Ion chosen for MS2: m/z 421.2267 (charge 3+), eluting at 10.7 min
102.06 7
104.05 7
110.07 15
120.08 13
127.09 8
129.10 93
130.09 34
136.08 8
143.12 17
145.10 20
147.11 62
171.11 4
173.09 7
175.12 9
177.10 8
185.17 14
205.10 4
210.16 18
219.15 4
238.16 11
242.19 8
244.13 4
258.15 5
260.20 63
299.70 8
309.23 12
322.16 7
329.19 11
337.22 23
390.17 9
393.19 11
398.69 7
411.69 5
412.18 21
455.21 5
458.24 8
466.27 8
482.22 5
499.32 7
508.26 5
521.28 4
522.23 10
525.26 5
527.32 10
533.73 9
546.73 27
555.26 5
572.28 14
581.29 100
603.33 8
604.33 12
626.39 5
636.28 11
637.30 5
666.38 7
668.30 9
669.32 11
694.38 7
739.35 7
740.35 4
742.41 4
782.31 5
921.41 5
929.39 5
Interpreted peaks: 102.06: imm E | 104.05: imm M | 175.12: y1 | 185.17: a2 | 322.16: y2 | 329.19: y3-CH4SO | 393.19: y3 | 458.24: y4-CH4SO | 499.32: a5 | 522.23: y4 | 525.26: y9++ | 527.32: b5 | 572.28: y5-CH4SO | 626.39: b6 | 636.28: y5 | 921.41: y8
Rank 1: VLKDAVNEAM(+15.99)R - fairly high
Modified residues: oxidation on M10
Elemental formula: C52H92N16O18S
Error: +6.8 ppm
Share of listed intensity explained: 16%
Cleavages seen: 8 of 10
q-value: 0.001
Protein: Tryptophan synthase beta chain (trpB, Q6LYI8)
Organism: Methanococcus maripaludis
Precursor neutral mass: 1260.658 Da

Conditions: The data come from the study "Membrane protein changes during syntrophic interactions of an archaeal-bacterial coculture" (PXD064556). Species listed for the study: Nitratidesulfovibrio vulgaris str. Hildenborough and Methanococcus maripaludis S2. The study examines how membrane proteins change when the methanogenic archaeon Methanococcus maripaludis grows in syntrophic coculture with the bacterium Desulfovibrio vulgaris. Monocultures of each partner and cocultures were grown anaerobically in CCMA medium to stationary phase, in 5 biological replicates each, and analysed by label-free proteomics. Recorded for this sample: treatment: monoculture; material: whole cells; medium: CCMA medium, anaerobic, 37 °C; time: stationary phase. Protease: trypsin. Acquisition: HCD on Orbitrap Exploris 480.